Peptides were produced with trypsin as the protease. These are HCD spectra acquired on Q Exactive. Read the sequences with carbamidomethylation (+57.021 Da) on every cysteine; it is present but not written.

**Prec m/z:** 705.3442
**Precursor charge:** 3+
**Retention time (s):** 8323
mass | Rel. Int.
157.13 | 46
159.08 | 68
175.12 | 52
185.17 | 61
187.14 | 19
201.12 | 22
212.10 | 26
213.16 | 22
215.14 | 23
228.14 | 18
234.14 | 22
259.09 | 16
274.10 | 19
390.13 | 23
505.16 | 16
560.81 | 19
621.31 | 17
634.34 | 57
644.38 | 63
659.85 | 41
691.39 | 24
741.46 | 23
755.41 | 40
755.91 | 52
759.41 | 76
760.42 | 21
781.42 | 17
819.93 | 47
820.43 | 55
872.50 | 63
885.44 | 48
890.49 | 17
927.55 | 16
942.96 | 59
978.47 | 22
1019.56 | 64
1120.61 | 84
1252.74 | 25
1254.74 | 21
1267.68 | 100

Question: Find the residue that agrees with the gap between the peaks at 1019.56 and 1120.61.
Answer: The residue mass of threonine (T) is 101.05, which matches the gap of 101.05.

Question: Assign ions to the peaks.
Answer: b2 = 159.08, y1 = 175.12, b3-H2O = 212.10, int NL = 228.14, int EE = 259.09, int SAD = 274.10, int MEE = 390.13, int DMEE = 505.16, y9++ = 560.81, y10++ = 634.34, y5 = 644.38, y12++ = 755.41, y12++ iso1 = 755.91, y6 = 759.41, y13++ = 819.93, y13++ iso1 = 820.43, y7 = 872.50, y14++ = 885.44, y15++ = 942.96, y16++ = 978.47, y8 = 1019.56, y9 = 1120.61, y10 = 1267.68

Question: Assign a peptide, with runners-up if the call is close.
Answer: ASADMEEIFTFIDNLNKR, secure, 99%